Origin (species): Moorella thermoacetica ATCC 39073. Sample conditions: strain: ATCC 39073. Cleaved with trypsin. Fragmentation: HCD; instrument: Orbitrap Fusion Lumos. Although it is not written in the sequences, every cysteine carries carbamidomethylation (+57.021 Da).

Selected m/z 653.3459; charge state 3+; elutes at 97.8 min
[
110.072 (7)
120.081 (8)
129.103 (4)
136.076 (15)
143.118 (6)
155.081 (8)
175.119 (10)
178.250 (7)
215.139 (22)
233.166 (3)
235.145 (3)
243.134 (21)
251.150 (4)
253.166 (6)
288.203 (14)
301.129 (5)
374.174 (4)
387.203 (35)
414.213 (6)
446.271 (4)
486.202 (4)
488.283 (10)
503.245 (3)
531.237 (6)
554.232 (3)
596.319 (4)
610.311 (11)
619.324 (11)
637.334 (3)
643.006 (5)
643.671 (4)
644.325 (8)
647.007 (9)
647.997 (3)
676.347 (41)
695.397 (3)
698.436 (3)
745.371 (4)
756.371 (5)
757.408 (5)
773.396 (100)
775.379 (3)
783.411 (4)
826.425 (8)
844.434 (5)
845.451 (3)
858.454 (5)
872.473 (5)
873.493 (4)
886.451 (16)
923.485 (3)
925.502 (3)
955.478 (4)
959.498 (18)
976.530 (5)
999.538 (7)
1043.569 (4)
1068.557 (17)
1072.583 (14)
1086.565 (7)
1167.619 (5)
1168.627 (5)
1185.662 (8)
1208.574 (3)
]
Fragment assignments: imm H (110.072); imm Y (136.076); int PG (155.081); y1 (175.119); a2 (215.139); b2 (243.134); int HL (251.150); y2 (288.203); int YH (301.129); b3 (374.174); y7 2+ (387.203); int YHL (414.213); int PGMAE (486.202); y4 (488.283); int MVYH (531.237); y5 (619.324); y6 (676.347); y7-NH3 (756.371); y7 (773.396); y15 2+ (858.454); y8 (872.473); b7 (886.451); y9 (959.498); b8 (999.538); b9-H2O (1068.557); y10 (1072.583); b9 (1086.565); b10-H2O (1167.619); b10-H2O 13C (1168.627); y11 (1185.662)
Call: IEMVYHLLSVPGMAEIR
Posterior probability: 0.99
Other contenders: none
Modified residues: none | Bonds covered: 12 of 16 | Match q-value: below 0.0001 | Neutral mass: 1957.016 Da | Order not fixed by the main ion series: I1-E2, V4-H6, A14-E15